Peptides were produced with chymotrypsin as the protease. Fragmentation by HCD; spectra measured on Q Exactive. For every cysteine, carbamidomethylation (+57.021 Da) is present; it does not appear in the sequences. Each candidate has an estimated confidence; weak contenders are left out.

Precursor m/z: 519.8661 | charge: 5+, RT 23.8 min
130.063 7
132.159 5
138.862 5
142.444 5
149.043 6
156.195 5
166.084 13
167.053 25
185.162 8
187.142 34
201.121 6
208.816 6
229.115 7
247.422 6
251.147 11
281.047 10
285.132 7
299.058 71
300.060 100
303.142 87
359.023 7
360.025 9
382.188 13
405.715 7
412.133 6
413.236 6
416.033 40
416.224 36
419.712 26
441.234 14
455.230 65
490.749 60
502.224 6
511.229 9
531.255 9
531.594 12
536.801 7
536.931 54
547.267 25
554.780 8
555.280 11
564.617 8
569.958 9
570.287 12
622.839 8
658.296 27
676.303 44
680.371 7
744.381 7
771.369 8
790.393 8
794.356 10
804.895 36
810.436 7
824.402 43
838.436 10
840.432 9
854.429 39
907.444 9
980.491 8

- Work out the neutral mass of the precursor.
  The neutral mass is 2594.294 Da, from (m/z − 1.00728) × 5.

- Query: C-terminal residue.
  Phenylalanine, i.e. F.

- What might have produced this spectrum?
  LKHDLCAAAQENTRVIVEMIHF
Reliability: 0.99

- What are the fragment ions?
  303.142 y2; 455.230 b8++; 490.749 b9++; 536.931 b14+++; 676.303 y5; 854.429 b15++; 416.224 y3; 804.895 b14++; 658.296 y5-H2O; 419.712 b7++; 547.267 y4; 166.084 y1; 382.188 MIH internal; 251.147 IH internal; 555.280 b10++ isotope; 569.958 b15+++; 511.229 EMIH internal; 622.839 y10++; 554.780 b10++; 980.491 b9; 285.132 y2-H2O; 744.381 y12++; 229.115 DL internal; 201.121 DL-CO internal

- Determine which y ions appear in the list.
  y1, y2, y3, y4, y5, y10 and y12.

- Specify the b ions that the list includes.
  b7, b8, b9, b10, b14 and b15.

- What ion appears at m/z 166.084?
  It is y1 at m/z 166.084: the last residue (F), charge 1+.

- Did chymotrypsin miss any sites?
  2, on the C-terminal side of L1 and L5.